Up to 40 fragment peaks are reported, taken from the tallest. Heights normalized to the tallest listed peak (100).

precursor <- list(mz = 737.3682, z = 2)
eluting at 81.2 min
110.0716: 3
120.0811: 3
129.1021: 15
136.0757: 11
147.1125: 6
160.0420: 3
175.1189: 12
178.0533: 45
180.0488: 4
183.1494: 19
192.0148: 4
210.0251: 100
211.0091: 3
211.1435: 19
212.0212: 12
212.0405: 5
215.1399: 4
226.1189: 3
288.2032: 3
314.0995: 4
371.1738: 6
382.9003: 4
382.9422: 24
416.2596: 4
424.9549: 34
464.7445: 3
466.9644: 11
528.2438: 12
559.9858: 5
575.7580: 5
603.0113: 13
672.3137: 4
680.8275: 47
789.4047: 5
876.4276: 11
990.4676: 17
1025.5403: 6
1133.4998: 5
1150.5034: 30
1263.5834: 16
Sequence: IPLC(cam)NSC(cam)NVQIR
Confidence: secure, 99%
Modifications: carbamidomethylation on C4 and carbamidomethylation on C7
Error: -0.6 ppm
Cleavages seen: 9 of 11
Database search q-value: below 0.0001
Protein match: PDZ and LIM domain protein Zasp (Zasp52, A1ZA47)
Protein's organism: Drosophila melanogaster
Observed mass: 1472.722 Da
Peak labels: 175.12 y1, 183.15 a2, 211.14 b2, 288.20 y2, 371.17 int(PLC(cam)), 416.26 y3, 575.76 y9^2, 672.31 y11-17^2, 680.83 y11^2, 789.40 y6, 876.43 y7, 990.47 y8, 1133.50 y9-17, 1150.50 y9, 1263.58 y10

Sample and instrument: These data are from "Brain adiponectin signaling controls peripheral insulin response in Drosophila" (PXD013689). The sample was sourced from Drosophila melanogaster. Experimental condition: material: whole larvae lysate; extract: anti-Myc immunoprecipitation. The protease used was trypsin. Data were collected on Q Exactive.